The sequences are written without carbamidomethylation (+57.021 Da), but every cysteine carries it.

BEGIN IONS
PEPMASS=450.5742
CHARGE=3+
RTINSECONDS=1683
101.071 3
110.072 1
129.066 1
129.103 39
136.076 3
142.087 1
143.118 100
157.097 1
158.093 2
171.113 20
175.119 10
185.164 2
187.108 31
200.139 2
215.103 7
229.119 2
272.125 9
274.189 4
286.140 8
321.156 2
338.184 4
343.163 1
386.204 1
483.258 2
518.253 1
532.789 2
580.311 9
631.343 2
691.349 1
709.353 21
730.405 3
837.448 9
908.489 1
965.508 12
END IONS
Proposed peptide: GIDVGAKEEIYR [99%]
Molecular formula: C59H96N16O20 | Calculated monoisotopic mass: 1348.6987 Da | Error: +1.5 ppm | Intensity explained: 95% | Cleavages seen: 9 of 11 | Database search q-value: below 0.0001 | Measured neutral mass: 1348.701 Da | Order not fixed by the main ion series: G1-I2, E9-I10
Fragment annotation: {"101.071": "GA-CO internal", "129.066": "GA internal", "129.103": "VG-CO internal", "136.076": "imm(Y)", "143.118": "a2", "157.097": "VG internal", "158.093": "y1-NH3", "171.113": "b2", "175.119": "y1", "187.108": "DV-CO internal", "200.139": "AK internal", "215.103": "DV internal", "229.119": "ID internal", "272.125": "DVG internal", "286.140": "b3", "321.156": "y2-NH3", "338.184": "y2", "343.163": "DVGA internal", "386.204": "GAKE internal", "483.258": "y8²⁺", "532.789": "y9²⁺", "580.311": "y4", "691.349": "y5-H2O", "709.353": "y5", "837.448": "y6", "908.489": "y7", "965.508": "y8"}

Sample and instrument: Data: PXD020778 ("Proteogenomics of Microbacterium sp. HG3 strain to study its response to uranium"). Taxon: Microbacterium sp. Experimental condition: strain: HG3. Protein cleavage by trypsin. Note that the instrument was Q Exactive HF.